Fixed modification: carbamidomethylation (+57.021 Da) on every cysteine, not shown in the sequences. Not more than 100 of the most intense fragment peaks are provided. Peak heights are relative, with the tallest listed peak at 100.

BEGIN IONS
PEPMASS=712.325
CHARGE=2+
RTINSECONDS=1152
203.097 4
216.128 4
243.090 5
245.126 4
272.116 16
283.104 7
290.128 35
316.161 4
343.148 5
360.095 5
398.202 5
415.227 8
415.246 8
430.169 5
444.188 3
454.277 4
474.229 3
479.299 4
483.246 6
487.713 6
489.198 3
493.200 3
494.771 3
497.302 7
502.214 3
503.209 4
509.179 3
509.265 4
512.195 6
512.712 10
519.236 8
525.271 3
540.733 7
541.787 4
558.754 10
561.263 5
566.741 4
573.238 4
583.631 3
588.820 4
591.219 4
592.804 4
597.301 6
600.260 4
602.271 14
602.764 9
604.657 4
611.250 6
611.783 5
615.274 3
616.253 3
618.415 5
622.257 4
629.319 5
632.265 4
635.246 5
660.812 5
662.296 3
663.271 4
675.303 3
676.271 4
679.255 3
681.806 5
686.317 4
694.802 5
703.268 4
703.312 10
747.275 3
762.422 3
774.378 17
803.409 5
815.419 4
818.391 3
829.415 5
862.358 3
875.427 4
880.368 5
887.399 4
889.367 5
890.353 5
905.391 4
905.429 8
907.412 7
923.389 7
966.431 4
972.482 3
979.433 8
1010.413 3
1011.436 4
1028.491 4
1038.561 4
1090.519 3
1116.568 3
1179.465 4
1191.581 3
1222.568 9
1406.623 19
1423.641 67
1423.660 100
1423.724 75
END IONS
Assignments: 290.128 is y(3); 519.236 is y(5); 923.389 is y(8); 1010.413 is y(9); 774.378 is b(7); 905.429 is b(8); 502.214 is y(5)-NH3; 632.265 is y(6)-H2O; 905.391 is y(8)-H2O; 1179.465 is y(11)-NH3; 483.246 is b(5)-H2O; 887.399 is b(8)-H2O; 558.754 is b(10)-H2O^2; 602.271 is b(11)-H2O^2; 602.764 is b(11)-NH3^2; 703.312 is prec-H2O^2; 1423.641 is prec
Proposed sequence: VKDASCLMTQSPS
Probability correct: 65%
Could also be: n/a

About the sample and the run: Proteins were cut into peptides with trypsin.